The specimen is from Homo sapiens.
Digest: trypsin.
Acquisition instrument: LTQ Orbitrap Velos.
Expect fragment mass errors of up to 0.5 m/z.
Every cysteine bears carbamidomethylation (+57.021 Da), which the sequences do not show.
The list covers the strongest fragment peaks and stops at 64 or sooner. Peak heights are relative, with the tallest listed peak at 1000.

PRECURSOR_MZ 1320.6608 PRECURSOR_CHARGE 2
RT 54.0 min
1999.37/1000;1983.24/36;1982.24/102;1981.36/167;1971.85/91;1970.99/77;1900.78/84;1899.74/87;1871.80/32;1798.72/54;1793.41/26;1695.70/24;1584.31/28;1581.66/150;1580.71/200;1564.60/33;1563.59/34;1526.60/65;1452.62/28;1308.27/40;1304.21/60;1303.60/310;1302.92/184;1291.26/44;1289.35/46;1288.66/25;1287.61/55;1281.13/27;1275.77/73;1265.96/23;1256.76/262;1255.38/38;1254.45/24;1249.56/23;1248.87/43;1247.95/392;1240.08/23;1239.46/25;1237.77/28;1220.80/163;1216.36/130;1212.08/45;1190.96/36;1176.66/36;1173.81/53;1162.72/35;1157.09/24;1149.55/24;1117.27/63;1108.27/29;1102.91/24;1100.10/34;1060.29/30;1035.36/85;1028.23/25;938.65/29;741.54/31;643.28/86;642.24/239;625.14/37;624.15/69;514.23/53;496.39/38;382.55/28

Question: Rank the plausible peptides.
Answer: AEVAAEFLNDRVPNCNVVPHFNK
Chance of being right: 99%

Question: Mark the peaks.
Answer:
624.15	y5-H2O
642.24	y5
643.28	y5 M+1
1035.36	y17^2
1060.29	b10
1100.10	y18^2
1216.36	b11
1220.80	y21^2
1247.95	b22^2
1287.61	a12
1526.60	b14
1563.59	y13-NH3
1564.60	y13-NH3 M+1
1580.71	y13
1581.66	y13 M+1
1695.70	y14
1871.80	a17
1899.74	b17
1900.78	b17 M+1

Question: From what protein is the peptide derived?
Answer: NEDD8-activating enzyme E1 catalytic subunit (UBA3, Q8TBC4), residues 125 to 147.

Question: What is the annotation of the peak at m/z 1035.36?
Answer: m/z 1035.36 represents y17^2, namely the last 17 residues (FLNDRVPNCNVVPHFNK), charge 2+.

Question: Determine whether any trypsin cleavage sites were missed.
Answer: Missed cleavages: 1; C-terminal to R11.